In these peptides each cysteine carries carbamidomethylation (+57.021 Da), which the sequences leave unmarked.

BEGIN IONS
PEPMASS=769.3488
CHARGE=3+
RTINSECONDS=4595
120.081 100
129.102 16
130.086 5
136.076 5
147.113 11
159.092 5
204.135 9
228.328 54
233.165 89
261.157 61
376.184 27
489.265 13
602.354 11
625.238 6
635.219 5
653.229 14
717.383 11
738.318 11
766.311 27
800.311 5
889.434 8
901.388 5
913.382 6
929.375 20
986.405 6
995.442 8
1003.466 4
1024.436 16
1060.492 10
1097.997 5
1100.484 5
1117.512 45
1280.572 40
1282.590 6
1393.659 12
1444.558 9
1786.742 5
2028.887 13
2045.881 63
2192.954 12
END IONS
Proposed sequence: LFGGNGDDHLYGGNGDDLLDGGK, probability 0.99
Elemental formula: C98H144N28O37
Calculated monoisotopic mass: 2305.0247 Da
Backbone bonds with an ion: 15 of 22
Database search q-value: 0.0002
Measured neutral mass: 2305.025 Da
Order not shown by the fragments: G3-H9, G15-D16
Matched peaks: 120.081 -> Imm-F | 129.102 -> y1-H2O | 130.086 -> y1-NH3 | 136.076 -> Imm-Y | 147.113 -> y1 | 204.135 -> y2 | 233.165 -> a2 | 261.157 -> b2 | 376.184 -> y4 | 489.265 -> y5 | 602.354 -> y6 | 717.383 -> y7 | 889.434 -> y9 | 913.382 -> b9 | 986.405 -> y20-NH3++ | 1003.466 -> y10 | 1060.492 -> y11 | 1100.484 -> y12-NH3 | 1117.512 -> y12 | 1280.572 -> y13 | 1393.659 -> y14 | 2028.887 -> b20-NH3 | 2045.881 -> b20 | 2192.954 -> y22

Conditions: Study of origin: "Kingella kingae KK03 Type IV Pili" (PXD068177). Species: Kingella kingae PYKK081. Peptides were produced with trypsin as the protease. The mass spectrometer used for acquisition was Orbitrap Exploris 480.